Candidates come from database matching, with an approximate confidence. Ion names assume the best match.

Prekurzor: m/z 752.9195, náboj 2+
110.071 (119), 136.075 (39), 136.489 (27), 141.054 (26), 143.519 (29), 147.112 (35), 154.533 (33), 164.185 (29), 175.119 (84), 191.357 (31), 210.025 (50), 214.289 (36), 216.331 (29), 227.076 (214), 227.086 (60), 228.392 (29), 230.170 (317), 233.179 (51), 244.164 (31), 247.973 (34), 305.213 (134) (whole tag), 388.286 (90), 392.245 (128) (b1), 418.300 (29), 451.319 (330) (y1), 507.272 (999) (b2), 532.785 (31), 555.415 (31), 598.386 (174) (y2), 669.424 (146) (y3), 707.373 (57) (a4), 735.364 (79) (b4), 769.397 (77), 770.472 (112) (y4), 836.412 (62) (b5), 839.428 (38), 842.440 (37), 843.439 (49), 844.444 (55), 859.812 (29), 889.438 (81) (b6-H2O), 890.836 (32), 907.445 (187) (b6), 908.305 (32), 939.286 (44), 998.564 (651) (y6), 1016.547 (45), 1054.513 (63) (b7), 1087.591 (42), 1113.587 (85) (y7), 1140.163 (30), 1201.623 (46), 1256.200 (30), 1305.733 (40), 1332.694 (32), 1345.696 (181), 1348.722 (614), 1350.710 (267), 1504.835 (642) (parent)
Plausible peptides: {"(tmtpro)-SDPMTAFK(tmtpro)": 0.99}
Mods: a TMTpro tag on the N-terminus and a TMTpro tag on K8
Monoisotopic mass: 1503.8252 Da
Explained intensity: 55%
Bonds covered: 6 of 7
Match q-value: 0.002
Peptide ends: one end was not made by the enzyme
Order taken from the database: P3-M4

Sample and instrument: The peptides come from proteins digested with trypsin. The instrument was Orbitrap Exploris 480. Fragment m/z values are singly charged equivalents where a charge could be assigned, and as recorded otherwise.